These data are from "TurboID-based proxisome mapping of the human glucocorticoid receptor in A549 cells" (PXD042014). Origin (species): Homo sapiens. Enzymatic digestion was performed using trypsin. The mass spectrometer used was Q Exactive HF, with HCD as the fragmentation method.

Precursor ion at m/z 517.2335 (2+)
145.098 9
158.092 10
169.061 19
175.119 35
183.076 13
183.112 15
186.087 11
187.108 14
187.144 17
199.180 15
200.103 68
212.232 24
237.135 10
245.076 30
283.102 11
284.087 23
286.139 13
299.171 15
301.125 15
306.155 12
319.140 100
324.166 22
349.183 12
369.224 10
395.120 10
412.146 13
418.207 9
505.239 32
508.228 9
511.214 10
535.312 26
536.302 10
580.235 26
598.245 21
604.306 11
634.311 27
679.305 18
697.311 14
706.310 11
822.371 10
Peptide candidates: {"QGDEVSVHY": "99%"}
Monoisotopic mass: 1032.4512 Da | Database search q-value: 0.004 | Taxon: Homo sapiens | Neutral mass: 1032.452 Da | Order taken from the database: Q1-G2, D3-E4, H8-Y9
Ions assigned:
145.098 9 ?
158.092 10 a2
169.061 19 b2-NH3
175.119 35 ?
183.076 13 ?
183.112 15 ?
186.087 11 b2
187.108 14 ?
187.144 17 ?
199.180 15 ?
200.103 68 ?
212.232 24 ?
237.135 10 ?
245.076 30 ?
283.102 11 b3-H2O
284.087 23 b3-NH3
286.139 13 ?
299.171 15 ?
301.125 15 ?
306.155 12 internal-SVH-H2O
319.140 100 y2
324.166 22 internal-SVH
349.183 12 ?
369.224 10 ?
395.120 10 ?
412.146 13 b4-H2O
418.207 9 y3
505.239 32 y4
508.228 9 prec-H2O++
511.214 10 b5-H2O
535.312 26 ?
536.302 10 ?
580.235 26 ?
598.245 21 b6-H2O
604.306 11 y5
634.311 27 ?
679.305 18 ?
697.311 14 b7-H2O
706.310 11 ?
822.371 10 ?